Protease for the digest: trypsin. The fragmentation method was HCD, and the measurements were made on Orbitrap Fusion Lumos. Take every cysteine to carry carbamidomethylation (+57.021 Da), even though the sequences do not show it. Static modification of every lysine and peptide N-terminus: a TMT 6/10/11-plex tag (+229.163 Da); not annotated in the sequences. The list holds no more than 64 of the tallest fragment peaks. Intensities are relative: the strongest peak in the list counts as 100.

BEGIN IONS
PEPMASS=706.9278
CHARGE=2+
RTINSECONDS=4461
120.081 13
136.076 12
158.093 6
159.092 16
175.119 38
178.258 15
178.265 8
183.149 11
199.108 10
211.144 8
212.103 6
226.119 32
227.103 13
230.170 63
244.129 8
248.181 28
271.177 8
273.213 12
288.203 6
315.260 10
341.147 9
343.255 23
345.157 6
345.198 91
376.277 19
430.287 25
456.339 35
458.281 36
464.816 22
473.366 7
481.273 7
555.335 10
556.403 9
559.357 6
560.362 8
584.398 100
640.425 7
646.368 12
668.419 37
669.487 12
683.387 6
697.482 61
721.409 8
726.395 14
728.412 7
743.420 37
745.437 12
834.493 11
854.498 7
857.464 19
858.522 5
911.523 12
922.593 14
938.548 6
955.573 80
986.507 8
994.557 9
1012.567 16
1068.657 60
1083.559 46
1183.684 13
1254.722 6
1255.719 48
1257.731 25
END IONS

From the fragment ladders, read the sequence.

A precursor at m/z 706.9278 with charge 2+ means a neutral mass of 1411.841 Da.

With water plus a proton (19.018) as the starting point, the y ladder from the C-terminus reads:
y1 175.119: +156.101 = R
y2 288.203: +113.084 = L/I
y ion 559.357: +271.154 = residues not identified by this step
y ion 745.437: +186.080 = W
y ion 858.522: +113.085 = L/I
y ion 955.573: +97.051 = P
y ion 1068.657: +113.084 = L/I
Intact peptide (MH+) less the final y ion: 344.19 = D with the terminal +229.16

b series, read from the N-terminus, beginning at a proton (1.007):
b1 345.198: +344.191 = D with the terminal +229.16
b2 458.281: +113.083 = L/I
b3 555.335: +97.054 = P
b4 668.419: +113.084 = L/I
b5 854.498: +186.079 = W
b6 911.523: +57.025 = G
b7 1012.567: +101.044 = T
From the last b ion to the whole peptide (MH+, less water): 382.27 = residues not identified by this step

Given the precursor mass, the b ion at 1012.567 and the y ion at 288.203 break bonds that are 113.09 apart: L/I

The assignment is DIPIWGTLIR, and calculation gives its mass as 1411.839 Da. The masses do not tell L from I, so that choice is not read from the ladders.

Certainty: high, 99%
Matched peaks: 158.09 y1-17 | 159.09 imm(W) | 175.12 y1 | 230.17 tag ion | 271.18 y2-17 | 288.20 y2 | 345.16 internal WGT | 345.20 b1 | 430.29 a2 | 458.28 b2 | 555.34 b3 | 559.36 y5 | 640.43 a4 | 668.42 b4 | 728.41 y6-17 | 745.44 y6 | 854.50 b5 | 858.52 y7 | 911.52 b6 | 938.55 y8-17 | 955.57 y8 | 994.56 b7-18 | 1012.57 b7 | 1068.66 y9
Probable second peptide in the scan: LIQIPQLPENPPNFLR (3+), giving 456.34 b2 | 584.40 b3 | 646.37 y5 | 697.48 b4 | 743.42 y6 | 857.46 y7 | 922.59 b6 | 986.51 y8 | 1083.56 y9